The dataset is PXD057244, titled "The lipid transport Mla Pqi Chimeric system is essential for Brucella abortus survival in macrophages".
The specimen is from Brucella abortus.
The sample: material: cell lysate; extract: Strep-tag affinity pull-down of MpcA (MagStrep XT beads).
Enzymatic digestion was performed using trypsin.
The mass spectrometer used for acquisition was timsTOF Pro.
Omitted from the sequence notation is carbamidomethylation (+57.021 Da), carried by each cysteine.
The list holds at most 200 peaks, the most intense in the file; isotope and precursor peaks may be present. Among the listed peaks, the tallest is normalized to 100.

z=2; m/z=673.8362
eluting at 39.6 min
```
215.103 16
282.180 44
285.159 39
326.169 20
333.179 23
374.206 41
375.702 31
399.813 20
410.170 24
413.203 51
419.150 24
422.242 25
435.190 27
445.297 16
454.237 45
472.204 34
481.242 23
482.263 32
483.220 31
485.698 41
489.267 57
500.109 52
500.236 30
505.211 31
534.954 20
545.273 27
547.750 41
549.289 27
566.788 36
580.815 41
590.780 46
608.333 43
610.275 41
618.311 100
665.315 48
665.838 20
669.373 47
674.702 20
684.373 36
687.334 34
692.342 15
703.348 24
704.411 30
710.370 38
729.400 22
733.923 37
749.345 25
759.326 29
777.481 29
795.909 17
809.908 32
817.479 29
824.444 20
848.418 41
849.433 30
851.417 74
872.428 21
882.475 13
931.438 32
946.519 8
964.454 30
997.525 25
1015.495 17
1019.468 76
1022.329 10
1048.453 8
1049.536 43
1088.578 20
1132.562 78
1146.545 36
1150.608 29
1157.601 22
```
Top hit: DVLGNVMEGVADK, confident
Modifications: none; Elemental formula: C56H95N15O21S; Error: +2.3 ppm; Cleavages seen: 7 of 12; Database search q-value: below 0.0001; Protein match: Energy-dependent translational throttle protein EttA (ettA, Q57C54); Order taken from the database: D1-V2, G4-N5, G9-V10, A11-K13
Fragment assignments: 333.179 y3 +ADK; 489.267 y5 +GV; 618.311 y6 +E; 749.345 y7 +M; 848.418 y8 +V; 1019.468 y10 +GN; 1132.562 y11 +L; 566.788 y11++; 215.103 b2 +DV; 481.242 b5-H2O; 665.315 parent-NH3++